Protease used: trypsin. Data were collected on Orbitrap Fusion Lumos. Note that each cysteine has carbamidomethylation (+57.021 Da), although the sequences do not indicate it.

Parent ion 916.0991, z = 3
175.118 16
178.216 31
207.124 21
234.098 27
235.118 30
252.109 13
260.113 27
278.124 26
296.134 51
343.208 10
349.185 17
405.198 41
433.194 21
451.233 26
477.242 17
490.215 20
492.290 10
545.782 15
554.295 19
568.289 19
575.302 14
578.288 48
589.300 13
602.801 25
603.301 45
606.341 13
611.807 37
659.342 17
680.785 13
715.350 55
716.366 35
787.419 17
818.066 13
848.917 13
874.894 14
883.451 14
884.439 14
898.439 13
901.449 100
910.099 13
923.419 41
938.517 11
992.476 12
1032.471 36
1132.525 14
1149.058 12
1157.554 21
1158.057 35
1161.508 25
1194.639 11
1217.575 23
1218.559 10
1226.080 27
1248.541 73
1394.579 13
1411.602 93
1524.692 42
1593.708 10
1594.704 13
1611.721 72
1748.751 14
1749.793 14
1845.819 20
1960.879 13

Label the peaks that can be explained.
mz,ion
1411.602,y11
1248.541,y10
1611.721,y13
715.350,y6
296.134,b3
578.288,y5
603.301,b6
1524.692,y12
405.198,a4
923.419,y15 2+
611.807,b12 2+
1032.471,y8
1158.057,y20 2+ 13C
235.118,internal-PH
1226.080,y21 2+
278.124,b3-H2O
451.233,b9 2+
1161.508,y9
602.801,b12-H2O 2+
1217.575,y21-NH3 2+
1157.554,y20 2+
207.124,internal-PH-CO
433.194,b4
490.215,b5
1845.819,y15
568.289,b11 2+
349.185,y3
659.342,b13-H2O 2+
787.419,b8
477.242,y4
175.118,y1
884.439,b9-NH3
883.451,b9-H2O
575.302,a6
874.894,y14 2+
1594.704,y13-NH3
910.099,p-H2O 3+
848.917,b16-H2O 2+
1394.579,y11-NH3
1593.708,y13-H2O

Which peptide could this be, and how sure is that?
  GTHHGLLANPHSIYSEMWHTQSSR [99%]

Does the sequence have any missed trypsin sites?
Missed cleavages: none.

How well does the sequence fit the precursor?
Calculation gives m/z 916.1016, hence an error of -2.7 ppm.

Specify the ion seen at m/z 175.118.
The ion y1 gives the peak at m/z 175.118; it corresponds to the last residue (R), charge 1+.